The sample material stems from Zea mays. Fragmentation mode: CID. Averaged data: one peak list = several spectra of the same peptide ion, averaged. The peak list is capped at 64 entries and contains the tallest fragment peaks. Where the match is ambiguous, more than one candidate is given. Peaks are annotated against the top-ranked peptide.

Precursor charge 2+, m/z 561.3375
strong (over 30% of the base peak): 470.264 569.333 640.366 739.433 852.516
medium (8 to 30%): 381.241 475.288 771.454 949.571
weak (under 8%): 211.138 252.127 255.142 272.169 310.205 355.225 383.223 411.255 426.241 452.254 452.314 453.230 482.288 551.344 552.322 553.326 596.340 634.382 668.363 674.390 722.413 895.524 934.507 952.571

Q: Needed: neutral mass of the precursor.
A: (m/z − 1.00728) × 2 = 1120.660 Da.

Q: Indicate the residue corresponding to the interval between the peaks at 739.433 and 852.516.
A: The distance between the peaks is 113.083, which fits the residue mass of leucine or isoleucine (L/I), 113.084.

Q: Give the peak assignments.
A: 272.169 = y2; 470.264 = y4; 569.333 = y5; 640.366 = y6; 739.433 = y7; 852.516 = y8; 949.571 = y9; 475.288 = y9++; 383.223 = b4; 482.288 = b5; 553.326 = b6; 255.142 = y2-NH3; 452.254 = y4-H2O; 722.413 = y7-NH3; 252.127 = b3-H2O; 634.382 = b7-H2O; 355.225 = a4; 552.322 = precursor-H2O++; 211.138 = internal PL; 310.205 = internal PLV; 381.241 = internal PLVA; 411.255 = internal TPLV

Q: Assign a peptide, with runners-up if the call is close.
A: {"ATPLVAVPTPR": "99%"}

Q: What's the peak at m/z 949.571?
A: mz=949.571; ion=y9; description=the last 9 residues (PLVAVPTPR), charge 1+

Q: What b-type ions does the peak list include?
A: b4, b5 and b6.

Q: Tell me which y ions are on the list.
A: y2, y4, y5, y6, y7, y8 and y9.